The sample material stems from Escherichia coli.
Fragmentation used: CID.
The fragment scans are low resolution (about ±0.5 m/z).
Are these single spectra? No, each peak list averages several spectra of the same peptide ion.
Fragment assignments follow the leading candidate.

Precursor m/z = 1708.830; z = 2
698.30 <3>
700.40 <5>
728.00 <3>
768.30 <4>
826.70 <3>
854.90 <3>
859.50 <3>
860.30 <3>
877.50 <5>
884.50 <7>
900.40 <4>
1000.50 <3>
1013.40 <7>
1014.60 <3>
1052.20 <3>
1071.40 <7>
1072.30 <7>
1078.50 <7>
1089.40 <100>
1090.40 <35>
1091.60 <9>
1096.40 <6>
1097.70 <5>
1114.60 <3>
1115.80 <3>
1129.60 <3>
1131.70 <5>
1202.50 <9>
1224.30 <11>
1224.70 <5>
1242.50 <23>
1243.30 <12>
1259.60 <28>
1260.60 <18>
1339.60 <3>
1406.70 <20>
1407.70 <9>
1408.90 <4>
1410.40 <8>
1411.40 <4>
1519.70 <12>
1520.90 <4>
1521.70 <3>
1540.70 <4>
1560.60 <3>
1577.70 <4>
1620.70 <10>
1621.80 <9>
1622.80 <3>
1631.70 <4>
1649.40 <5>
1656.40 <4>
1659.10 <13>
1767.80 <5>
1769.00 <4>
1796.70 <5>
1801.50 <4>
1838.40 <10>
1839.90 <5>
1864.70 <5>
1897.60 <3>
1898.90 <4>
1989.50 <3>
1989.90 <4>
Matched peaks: {"b_7+": 698.30, "b_9+": 1013.40, "b_9+ M+1": 1014.60, "y_9-H2O+": 1071.40, "y_9+": 1089.40, "y_9+ M+1": 1090.40, "b_10-H2O+": 1096.40, "b_10+": 1114.60, "y_10+": 1202.50, "b_11+": 1242.50, "b_11+ M+1": 1243.30, "y_11+": 1259.60, "y_11+ M+1": 1260.60, "b_12+": 1339.60, "y_12+": 1406.70, "y_12+ M+1": 1407.70, "y_13+": 1519.70, "y_14+": 1620.70, "y_14+ M+1": 1621.80, "b_16-H2O+": 1631.70, "y_15+": 1767.80, "y_15+ M+1": 1769.00, "b_17+": 1796.70, "y_18-NH3+": 1989.90}
Interpretation: LAAIEAEWETQPAPAAFTLFGIPDQEEETNK
Estimated probability: 99%
PTMs: none | Bond coverage: 12 of 30 | Species: Escherichia coli